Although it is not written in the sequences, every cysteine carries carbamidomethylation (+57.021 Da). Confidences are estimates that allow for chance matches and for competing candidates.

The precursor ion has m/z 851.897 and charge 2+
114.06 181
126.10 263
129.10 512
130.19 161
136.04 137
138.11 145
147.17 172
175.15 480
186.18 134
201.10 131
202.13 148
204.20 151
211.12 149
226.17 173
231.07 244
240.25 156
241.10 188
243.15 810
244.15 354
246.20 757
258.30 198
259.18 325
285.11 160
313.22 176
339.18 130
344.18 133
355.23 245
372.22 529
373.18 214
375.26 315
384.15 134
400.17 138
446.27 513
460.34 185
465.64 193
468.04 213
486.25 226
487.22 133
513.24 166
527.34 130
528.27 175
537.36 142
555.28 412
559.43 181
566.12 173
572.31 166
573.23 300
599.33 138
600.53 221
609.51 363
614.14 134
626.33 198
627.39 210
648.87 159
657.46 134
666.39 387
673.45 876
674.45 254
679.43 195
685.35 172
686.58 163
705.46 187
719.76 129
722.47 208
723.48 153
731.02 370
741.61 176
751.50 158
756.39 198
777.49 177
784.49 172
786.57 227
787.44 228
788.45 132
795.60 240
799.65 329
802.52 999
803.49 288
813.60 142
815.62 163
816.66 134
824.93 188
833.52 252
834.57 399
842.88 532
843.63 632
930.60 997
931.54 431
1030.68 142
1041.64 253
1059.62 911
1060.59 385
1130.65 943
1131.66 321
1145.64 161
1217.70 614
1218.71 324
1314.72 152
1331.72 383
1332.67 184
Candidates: {"(ac)-AEENSAEKENIAEAR": "99%"}
Modifications: acetylation on the N-terminus
Share of listed intensity explained: 56%
Precursor neutral mass: 1701.779 Da
Annotation:
- 175.15: y1
- 246.20: y2
- 375.26: y3
- 446.27: y4
- 559.43: y5
- 673.45: y6
- 802.52: y7
- 930.60: y8
- 1059.62: y9
- 1130.65: y10
- 1217.70: y11
- 609.51: y11^2
- 1331.72: y12
- 666.39: y12^2
- 731.02: y13^2
- 795.60: y14^2
- 114.06: b1
- 243.15: b2
- 372.22: b3
- 486.25: b4
- 573.23: b5
- 784.49: y7-H2O
- 1041.64: y9-H2O
- 1314.72: y12-NH3
- 555.28: b5-H2O
- 626.33: b6-H2O
- 627.39: b6-NH3
- 756.39: b7-NH3
- 344.18: a3
- 842.88: precursor-H2O^2
- 674.45: y6 13C
- 803.49: y7 13C
- 931.54: y8 13C
- 1060.59: y9 13C
- 1131.66: y10 13C
- 1218.71: y11 13C
- 1332.67: y12 13C

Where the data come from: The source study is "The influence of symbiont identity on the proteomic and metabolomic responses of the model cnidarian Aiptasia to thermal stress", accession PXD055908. Sample origin: Exaiptasia diaphana. Sample details: material: host tissue fraction (symbionts removed). Proteins were proteolysed with trypsin. The fragmentation method was HCD, and the measurements were made on Orbitrap Fusion Lumos. The fragment scans are low resolution (about ±0.5 m/z).